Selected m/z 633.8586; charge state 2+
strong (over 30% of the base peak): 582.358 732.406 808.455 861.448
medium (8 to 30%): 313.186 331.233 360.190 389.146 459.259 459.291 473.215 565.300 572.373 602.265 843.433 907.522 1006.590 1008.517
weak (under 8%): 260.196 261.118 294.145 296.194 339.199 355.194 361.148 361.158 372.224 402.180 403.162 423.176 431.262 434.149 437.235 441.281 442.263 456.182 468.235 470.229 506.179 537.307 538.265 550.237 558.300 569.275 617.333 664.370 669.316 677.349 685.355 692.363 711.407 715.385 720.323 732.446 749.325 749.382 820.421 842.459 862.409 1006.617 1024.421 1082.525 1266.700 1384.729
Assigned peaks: 296.194 = internal-PVV; 339.199 = internal-PIQ; 355.194 = y3-NH3+; 360.190 = b3+; 372.224 = y3+; 431.262 = a4+; 437.235 = internal-PEPI; 459.259 = b4+; 565.300 = internal-PEPIQ; 582.358 = y5+; 685.355 = b6+; 711.407 = y6+; 808.455 = y7+; 907.522 = y8+; 1006.590 = y9+; 1266.700 = parent+
Possible peptides:
#1 YPVVPEPIQPK (prob. 99%)
PTMs: none; Formula: C61H95N13O16; Monoisotopic mass: 1265.7020 Da; Precursor mass error: +0.5 ppm; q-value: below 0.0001; Order taken from the database: Y1-P2, P7-I8, Q9-K11
Likely co-fragmented peptide: DGSFEC(+57.02)IQAIK (2+, m/z 634.30): 260.196 = y2+; 331.233 = y3+; 459.291 = y4+; 572.373 = y5+; 732.406 = y6+; 861.448 = y7+; 1008.517 = y8+

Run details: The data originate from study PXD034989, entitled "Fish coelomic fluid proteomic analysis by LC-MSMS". The proteins were cleaved with trypsin. The mass spectrometer was timsTOF Pro.